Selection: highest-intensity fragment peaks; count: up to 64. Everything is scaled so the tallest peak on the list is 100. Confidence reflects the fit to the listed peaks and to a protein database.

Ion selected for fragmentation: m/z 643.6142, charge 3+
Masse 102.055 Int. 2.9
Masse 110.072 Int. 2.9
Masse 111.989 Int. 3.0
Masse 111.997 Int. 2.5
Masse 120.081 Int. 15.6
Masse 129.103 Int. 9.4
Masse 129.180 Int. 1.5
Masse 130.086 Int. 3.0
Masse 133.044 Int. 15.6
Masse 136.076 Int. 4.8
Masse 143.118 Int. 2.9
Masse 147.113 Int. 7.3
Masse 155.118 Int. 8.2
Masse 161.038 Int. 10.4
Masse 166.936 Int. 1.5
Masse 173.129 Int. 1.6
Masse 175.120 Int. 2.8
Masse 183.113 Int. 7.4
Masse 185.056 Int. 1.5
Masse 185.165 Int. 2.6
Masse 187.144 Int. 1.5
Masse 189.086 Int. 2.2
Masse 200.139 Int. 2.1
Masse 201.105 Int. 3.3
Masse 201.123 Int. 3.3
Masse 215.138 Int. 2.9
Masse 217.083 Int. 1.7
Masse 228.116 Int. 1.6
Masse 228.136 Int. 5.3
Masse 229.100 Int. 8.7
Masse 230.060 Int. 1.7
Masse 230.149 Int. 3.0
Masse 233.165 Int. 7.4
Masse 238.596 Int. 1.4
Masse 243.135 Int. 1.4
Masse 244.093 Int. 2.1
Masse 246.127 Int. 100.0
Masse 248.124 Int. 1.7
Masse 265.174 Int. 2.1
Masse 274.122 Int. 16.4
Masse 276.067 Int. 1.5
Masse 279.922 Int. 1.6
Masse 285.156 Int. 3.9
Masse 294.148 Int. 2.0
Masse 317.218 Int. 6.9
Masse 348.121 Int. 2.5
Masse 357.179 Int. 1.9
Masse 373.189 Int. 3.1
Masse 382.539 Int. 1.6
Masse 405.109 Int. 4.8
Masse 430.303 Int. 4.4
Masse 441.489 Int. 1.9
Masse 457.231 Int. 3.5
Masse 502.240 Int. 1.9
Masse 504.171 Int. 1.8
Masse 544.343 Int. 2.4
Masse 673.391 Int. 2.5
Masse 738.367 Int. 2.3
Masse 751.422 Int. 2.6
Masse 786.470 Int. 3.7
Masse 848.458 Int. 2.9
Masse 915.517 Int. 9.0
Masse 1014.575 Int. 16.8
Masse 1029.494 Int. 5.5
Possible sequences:
* C[+57.0215]DEVC[+57.0215]GGGLNISEMIM[+15.9949]K | 0.75
* C[+57.0215]DEVC[+57.0215]GGGLNISEM[+15.9949]IMK | 0.10
Measured neutral mass: 1927.821 Da
Annotated peaks for the leading candidate: [(147.113, "y1"), (294.148, "y2"), (276.067, "b2"), (405.109, "b3"), (504.171, "b4"), (129.103, "y1-H2O"), (130.086, "y1-NH3"), (230.149, "y2-CH4SO"), (133.044, "a1"), (102.055, "immonium E")]
Another precursor seems to contribute: C[+57.0215]IVELENLGIK, 2+, precursor 644.35. Ions: b2 274.122, y3 317.218, b3 373.189, y4 430.303, y5 544.343, y6 673.391, y7 786.470, y8 915.517

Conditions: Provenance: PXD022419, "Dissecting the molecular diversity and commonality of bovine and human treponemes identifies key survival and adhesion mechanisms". Experimental condition: organism: Treponema pedis; material: cell pellet. The digestion used trypsin. The mass spectrometer used for acquisition was Q Exactive.